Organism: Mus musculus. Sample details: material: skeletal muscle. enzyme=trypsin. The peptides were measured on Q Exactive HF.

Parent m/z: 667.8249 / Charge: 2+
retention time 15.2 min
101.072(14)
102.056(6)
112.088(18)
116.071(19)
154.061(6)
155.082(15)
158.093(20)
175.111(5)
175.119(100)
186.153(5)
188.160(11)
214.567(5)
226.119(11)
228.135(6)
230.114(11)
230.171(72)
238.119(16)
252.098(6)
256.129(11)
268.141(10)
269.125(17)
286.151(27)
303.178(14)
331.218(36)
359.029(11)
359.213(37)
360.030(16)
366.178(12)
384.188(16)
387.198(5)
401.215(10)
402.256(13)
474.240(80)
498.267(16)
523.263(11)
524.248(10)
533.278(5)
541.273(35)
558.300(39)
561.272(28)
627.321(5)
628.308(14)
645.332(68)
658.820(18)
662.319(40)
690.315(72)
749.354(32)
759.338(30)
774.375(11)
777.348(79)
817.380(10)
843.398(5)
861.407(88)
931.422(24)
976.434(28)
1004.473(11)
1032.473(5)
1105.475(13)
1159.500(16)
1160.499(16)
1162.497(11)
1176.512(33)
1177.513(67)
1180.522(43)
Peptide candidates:
1) (+229.16)-EDSESPGTQR | firm
Mods: a TMT 6/10/11-plex tag on the N-terminus | Elemental formula: C50[13C]4H88N15[15N]O23 | Monoisotopic mass: 1333.6313 Da | Explained intensity: 74% | Bonds covered: 8 of 9 | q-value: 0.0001 | Protein: Jupiter microtubule associated homolog 1 (Jpt1, P97825) | Protein positions: 75-84 | Observed mass: 1333.635 Da
Fragment annotation: 101.07 is Q immonium, 102.06 is E immonium, 112.09 is R-NH3 immonium, 155.08 is int PG, 158.09 is y1-NH3, 175.12 is y1, 230.11 is int TQ, 230.17 is intact tag, 238.12 is int PGT-H2O, 256.13 is int PGT, 286.15 is y2-NH3, 303.18 is y2, 331.22 is a1, 359.21 is b1, 384.19 is int PGTQ, 387.20 is y3-NH3, 474.24 is b2, 533.28 is a3, 541.27 is y5-NH3, 558.30 is y5, 561.27 is b3, 627.32 is y6-H2O, 628.31 is y6-NH3, 645.33 is y6, 658.82 is precursor-H2O^2, 662.32 is a4, 690.32 is b4, 749.35 is a5, 759.34 is b5-H2O, 774.38 is y7, 777.35 is b5, 843.40 is y8-H2O, 861.41 is y8, 931.42 is b7, 976.43 is y9, 1004.47 is a8, 1032.47 is b8